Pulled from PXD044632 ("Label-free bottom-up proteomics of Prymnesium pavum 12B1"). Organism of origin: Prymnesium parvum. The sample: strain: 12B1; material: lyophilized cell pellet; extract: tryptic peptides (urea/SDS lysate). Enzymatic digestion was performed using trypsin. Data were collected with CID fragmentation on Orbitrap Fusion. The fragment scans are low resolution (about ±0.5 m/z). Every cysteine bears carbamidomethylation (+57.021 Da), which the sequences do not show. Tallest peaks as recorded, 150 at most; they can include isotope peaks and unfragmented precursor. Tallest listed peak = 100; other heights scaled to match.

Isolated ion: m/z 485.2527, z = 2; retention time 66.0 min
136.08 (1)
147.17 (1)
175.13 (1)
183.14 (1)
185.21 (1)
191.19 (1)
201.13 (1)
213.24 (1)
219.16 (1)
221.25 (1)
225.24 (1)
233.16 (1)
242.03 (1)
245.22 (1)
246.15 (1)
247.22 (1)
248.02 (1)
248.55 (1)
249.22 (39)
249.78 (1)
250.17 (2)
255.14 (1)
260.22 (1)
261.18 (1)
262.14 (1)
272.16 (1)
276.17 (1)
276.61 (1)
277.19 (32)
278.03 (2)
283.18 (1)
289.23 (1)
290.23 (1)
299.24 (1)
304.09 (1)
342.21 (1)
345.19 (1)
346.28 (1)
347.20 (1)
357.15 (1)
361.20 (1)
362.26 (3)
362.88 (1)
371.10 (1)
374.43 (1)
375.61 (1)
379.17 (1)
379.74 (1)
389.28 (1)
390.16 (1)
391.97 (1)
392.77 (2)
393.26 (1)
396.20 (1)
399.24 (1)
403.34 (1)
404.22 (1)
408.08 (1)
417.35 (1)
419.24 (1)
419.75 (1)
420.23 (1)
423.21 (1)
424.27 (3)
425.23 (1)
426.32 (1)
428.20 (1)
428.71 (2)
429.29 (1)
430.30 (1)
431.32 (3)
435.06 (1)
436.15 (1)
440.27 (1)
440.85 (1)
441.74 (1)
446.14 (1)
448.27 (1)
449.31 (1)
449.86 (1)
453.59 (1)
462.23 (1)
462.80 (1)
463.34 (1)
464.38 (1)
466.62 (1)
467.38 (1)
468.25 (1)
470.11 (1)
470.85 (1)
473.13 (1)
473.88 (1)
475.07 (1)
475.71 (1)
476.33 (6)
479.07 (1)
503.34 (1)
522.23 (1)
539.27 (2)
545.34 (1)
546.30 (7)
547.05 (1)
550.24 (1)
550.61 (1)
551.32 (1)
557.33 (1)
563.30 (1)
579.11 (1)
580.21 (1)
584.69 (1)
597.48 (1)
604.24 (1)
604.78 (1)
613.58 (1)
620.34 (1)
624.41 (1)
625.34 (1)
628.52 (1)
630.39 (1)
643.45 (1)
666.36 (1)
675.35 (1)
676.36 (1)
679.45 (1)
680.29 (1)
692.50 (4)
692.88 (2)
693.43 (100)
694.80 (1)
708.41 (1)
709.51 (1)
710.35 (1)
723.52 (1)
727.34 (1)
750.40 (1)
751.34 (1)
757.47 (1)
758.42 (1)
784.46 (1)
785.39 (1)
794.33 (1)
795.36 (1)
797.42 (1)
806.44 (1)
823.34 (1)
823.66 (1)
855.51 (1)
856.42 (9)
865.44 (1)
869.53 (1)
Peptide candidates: {"IYFDGNLK": "99%"}
Modified residues: none
Formula: C46H68N10O13
Matched intensity: 78%
Cleavages seen: 4 of 7
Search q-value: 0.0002
Source protein: HMG box domain-containing protein (AB1Y20_008052, A0AB34ITA5)
Protein positions: 157-164
Organism: Prymnesium parvum
Measured neutral mass: 968.491 Da
Stretches of unproven order: G5-K8
Marked peaks: y4 at 431.32, y5 at 546.30, y6 at 693.43, y7 at 856.42, b2 at 277.19, b3 at 424.27, b6-H2O at 692.50, a2 at 249.22, p-H2O++ at 476.33, b3 isotope at 425.23